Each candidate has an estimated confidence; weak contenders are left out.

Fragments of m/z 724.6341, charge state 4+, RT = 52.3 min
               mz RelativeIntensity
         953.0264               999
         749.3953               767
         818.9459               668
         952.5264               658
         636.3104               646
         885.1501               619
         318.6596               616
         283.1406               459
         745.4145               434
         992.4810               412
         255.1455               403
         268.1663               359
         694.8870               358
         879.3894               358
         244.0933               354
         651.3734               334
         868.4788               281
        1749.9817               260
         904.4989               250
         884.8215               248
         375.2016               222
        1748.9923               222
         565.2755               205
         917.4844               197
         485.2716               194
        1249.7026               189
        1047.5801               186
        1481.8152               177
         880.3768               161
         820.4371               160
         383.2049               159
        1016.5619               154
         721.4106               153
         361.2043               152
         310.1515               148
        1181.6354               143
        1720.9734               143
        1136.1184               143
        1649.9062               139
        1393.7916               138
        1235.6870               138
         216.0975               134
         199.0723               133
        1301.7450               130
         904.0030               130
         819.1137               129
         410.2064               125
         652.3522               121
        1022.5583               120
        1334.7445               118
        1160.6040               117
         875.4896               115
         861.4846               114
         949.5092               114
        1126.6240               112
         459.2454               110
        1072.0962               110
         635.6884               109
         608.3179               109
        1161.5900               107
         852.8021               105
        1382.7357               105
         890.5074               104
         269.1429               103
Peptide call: DGAPTGATHAIPAVFTSPIRPDIVQQVH
Posterior probability: 90%
Modifications: none; Chemical formula: C129H203N37O39; Matched intensity: 52%; Bonds covered: 11 of 27; Cleavage: one end was not made by the enzyme
Assignments: a3 (216.0975), b3 (244.0933), y2 (255.1455), int(PAV) (268.1663), int(ATH) (310.1515), y3 (383.2049), y8-H2O++ (459.2454), int(PTGATH) (565.2755), y11++ (651.3734), y12++ (694.8870), y13++ (745.4145), y14++ (818.9459), y7-H2O (820.4371), y15++ (868.4788), b10 (879.3894), y25+++ (884.8215), y25+++ M+1 (885.1501), y16++ (904.0030), y16++ M+1 (904.4989), y8-H2O (917.4844), y17++ (952.5264), y17++ M+1 (953.0264), b11 (992.4810), y11 (1301.7450)

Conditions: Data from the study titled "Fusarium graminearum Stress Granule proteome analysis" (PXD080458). Sample source (organism): Fusarium graminearum. Protease used: trypsin. Measurements were performed with Q Exactive as the instrument.